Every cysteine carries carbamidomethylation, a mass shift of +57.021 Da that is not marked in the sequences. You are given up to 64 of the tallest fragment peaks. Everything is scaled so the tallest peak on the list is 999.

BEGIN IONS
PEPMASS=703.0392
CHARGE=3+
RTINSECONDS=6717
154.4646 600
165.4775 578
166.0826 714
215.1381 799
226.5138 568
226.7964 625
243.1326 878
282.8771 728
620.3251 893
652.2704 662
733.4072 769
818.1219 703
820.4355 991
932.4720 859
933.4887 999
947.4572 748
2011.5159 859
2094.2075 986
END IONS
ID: IESERFGQLVQSLGSDTLK
Match probability: 90%
Chemical formula: C91H151N25O32 | Theoretical neutral mass: 2106.0957 Da | Share of listed intensity explained: 36% | Source protein: Major vault protein (MVP, A0A671WGR6) | Residues: 811-829 | Species: Sparus aurata | Stretches of unproven order: I1-E2, S3-Q8, L9-Q11, G14-K19
Ion assignments: 820.4355 [y8], 620.3251 [y6], 243.1326 [b2], 215.1381 [a2], 733.4072 [y7], 947.4572 [b8]

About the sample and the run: The sample material stems from Sparus aurata. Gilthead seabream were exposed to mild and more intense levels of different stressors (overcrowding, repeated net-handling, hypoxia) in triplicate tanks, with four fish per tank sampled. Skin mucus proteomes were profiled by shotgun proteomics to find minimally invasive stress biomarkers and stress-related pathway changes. Sample details: material: skin mucus; treatment: hypoxia. Digestion protease: trypsin. Measured on Q Exactive.